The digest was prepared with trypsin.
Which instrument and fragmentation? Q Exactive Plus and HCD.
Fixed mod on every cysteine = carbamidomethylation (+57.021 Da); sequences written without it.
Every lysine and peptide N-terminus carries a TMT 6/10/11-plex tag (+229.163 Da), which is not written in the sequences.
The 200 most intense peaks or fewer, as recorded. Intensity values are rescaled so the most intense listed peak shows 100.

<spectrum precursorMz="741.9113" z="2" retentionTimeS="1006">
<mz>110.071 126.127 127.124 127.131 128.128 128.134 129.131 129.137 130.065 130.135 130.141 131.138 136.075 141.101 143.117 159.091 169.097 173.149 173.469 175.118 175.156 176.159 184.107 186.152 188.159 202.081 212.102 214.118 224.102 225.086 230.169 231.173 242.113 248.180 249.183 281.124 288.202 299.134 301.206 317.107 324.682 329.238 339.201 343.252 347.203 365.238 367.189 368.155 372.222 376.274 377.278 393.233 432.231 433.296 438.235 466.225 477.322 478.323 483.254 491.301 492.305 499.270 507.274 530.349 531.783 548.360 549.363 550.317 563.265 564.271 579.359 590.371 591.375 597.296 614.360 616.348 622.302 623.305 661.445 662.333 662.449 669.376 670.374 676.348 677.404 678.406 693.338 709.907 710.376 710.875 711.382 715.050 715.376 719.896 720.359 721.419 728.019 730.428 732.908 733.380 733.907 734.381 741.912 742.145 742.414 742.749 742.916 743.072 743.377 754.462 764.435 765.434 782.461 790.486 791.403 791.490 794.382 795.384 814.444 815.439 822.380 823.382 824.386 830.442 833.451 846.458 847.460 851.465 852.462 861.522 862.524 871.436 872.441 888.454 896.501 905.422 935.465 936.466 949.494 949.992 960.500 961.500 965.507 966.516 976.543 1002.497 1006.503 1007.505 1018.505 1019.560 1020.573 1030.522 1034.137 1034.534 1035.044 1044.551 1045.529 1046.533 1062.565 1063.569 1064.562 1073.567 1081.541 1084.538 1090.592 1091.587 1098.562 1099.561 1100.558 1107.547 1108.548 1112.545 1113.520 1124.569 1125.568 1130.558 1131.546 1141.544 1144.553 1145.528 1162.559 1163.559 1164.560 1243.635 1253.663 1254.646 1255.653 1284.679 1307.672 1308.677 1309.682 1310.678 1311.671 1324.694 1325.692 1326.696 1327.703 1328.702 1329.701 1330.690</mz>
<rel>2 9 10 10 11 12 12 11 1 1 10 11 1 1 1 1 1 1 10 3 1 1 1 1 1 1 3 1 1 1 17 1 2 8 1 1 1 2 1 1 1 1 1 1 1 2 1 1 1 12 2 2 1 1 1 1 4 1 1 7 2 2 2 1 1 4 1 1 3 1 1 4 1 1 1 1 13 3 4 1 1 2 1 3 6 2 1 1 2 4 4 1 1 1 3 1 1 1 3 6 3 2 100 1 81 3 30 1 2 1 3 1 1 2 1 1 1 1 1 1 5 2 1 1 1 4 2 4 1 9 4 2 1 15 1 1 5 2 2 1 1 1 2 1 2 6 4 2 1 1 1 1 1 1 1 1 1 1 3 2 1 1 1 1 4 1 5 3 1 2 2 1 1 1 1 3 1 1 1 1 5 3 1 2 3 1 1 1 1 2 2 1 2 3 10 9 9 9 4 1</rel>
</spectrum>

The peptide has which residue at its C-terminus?
Lysine, K.

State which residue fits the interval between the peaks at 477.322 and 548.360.
The interval measures 71.038 and matches alanine (A), residue mass 71.037.

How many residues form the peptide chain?
Peptide length = 9 residues.

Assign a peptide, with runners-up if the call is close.
YNDAELATK (confident)

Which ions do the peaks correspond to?
tag reporter 126.127; tag reporter 127.124; tag reporter 127.131; tag reporter 128.128; tag reporter 128.134; tag reporter 129.131; tag reporter 129.137; tag reporter 130.135; tag reporter 130.141; tag reporter 131.138; imm. Y 136.075; tag ion 230.169; tag ion isotope 231.173; a1 365.238; y1 376.274; y1 isotope 377.278; b1 393.233; y2 477.322; y2 isotope 478.323; b2 507.274; y3-H2O 530.349; y3 548.360; y3 isotope 549.363; b3 622.302; b3 isotope 623.305; y4 661.445; y4 isotope 662.449; b4 693.338; parent-H2O^2+ 732.908; parent^2+ 741.912; parent^2+ isotope 742.414; parent^2+ 2nd isotope 742.916; y5 790.486; y5 isotope 791.490; a5 794.382; a5 isotope 795.384; b5 822.380; b5 isotope 823.382; b5 2nd isotope 824.386; y6 861.522; y6 isotope 862.524; b6 935.465; b6 isotope 936.466; y7 976.543; b7 1006.503; b7 isotope 1007.505; y8-NH3 1073.567; y8 1090.592; y8 isotope 1091.587; b8 1107.547; b8 isotope 1108.548